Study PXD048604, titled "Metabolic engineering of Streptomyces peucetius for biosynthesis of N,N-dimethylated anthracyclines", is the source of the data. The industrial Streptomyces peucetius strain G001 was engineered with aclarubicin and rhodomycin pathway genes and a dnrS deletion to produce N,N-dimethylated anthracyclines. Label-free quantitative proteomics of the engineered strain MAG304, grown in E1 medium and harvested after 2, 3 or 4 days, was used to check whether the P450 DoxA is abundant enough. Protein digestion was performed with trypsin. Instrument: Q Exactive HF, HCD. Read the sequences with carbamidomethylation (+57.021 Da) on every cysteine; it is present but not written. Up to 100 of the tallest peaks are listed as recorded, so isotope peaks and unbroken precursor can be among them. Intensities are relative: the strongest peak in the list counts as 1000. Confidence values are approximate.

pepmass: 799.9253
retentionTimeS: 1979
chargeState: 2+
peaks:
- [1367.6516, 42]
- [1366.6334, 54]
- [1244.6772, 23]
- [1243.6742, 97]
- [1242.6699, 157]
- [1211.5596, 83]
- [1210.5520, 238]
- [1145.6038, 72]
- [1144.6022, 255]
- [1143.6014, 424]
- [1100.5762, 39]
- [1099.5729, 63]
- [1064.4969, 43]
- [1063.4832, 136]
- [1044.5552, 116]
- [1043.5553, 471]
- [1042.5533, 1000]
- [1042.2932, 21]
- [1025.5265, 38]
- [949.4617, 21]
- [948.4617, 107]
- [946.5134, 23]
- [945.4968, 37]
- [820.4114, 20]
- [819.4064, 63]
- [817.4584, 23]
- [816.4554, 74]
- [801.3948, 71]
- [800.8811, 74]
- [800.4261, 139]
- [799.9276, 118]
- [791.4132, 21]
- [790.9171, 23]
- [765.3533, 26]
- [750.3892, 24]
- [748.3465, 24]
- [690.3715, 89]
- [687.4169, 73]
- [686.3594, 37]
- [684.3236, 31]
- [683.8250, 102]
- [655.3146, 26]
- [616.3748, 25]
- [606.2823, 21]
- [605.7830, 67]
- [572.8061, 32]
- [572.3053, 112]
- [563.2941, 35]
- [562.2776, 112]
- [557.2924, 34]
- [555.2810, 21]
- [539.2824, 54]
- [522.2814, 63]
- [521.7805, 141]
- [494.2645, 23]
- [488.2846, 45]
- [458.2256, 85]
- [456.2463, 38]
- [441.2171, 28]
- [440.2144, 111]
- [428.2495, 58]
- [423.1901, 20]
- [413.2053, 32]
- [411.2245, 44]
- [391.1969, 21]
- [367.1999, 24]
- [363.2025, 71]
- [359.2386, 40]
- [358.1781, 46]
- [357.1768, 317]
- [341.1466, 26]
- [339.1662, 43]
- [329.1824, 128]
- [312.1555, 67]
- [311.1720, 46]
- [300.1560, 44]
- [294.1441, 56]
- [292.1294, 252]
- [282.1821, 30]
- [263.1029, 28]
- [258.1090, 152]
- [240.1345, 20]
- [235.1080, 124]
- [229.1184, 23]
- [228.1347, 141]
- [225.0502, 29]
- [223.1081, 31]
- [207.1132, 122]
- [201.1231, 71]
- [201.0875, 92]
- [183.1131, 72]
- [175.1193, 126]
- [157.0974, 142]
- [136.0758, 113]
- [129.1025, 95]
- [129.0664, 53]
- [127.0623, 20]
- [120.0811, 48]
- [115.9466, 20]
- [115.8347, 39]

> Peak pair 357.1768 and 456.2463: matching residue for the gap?
The residue matching the gap of 99.0695 is valine (V), residue mass 99.0684.

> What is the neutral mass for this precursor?
Using (m/z − 1.00728) × 2, the mass is 1597.836 Da.

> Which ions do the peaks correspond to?
mz,ion
175.1193,y(1) +R
359.2386,y(3) +LA
488.2846,y(4) +E
616.3748,y(5) +K
687.4169,y(6) +A
816.4554,y(7) +E
945.4968,y(8) +E
1042.5533,y(9) +P
521.7805,y(9)^2+
1143.6014,y(10) +T
572.3053,y(10)^2+
1242.6699,y(11) +V
686.3594,y(12)^2+ +E
750.3892,y(14)^2+ +GA
157.0974,b(2) +VG
228.1347,b(3) +A
357.1768,b(4) +E
456.2463,b(5) +V
557.2924,b(6) +T
1025.5265,y(9)-17
563.2941,y(10)-18^2+
339.1662,b(4)-18
539.2824,b(6)-18
129.1025,a(2)
329.1824,a(4)
428.2495,a(5)
790.9171,p-18^2+
799.9276,p^2+
129.0664,GA internal
183.1131,VT-18 internal
201.0875,AE internal
201.1231,VT internal
229.1184,EV internal
258.1090,GAE internal
300.1560,AEV internal
458.2256,EEAK internal
555.2810,PEEAK internal
684.3236,PEEAKE internal
358.1781,b(4) isotope
522.2814,y(9)^2+ isotope
572.8061,y(10)^2+ isotope
791.4132,p-18^2+ isotope
800.4261,p^2+ isotope
817.4584,y(7) isotope
1043.5553,y(9) isotope
1044.5552,y(9) 2nd isotope
1144.6022,y(10) isotope
1145.6038,y(10) 2nd isotope
1243.6742,y(11) isotope
1244.6772,y(11) 2nd isotope

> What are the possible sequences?
VGAEVTPEEAKELAR, 99%

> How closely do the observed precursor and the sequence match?
Calculation gives m/z 799.9229, hence an error of +3.1 ppm.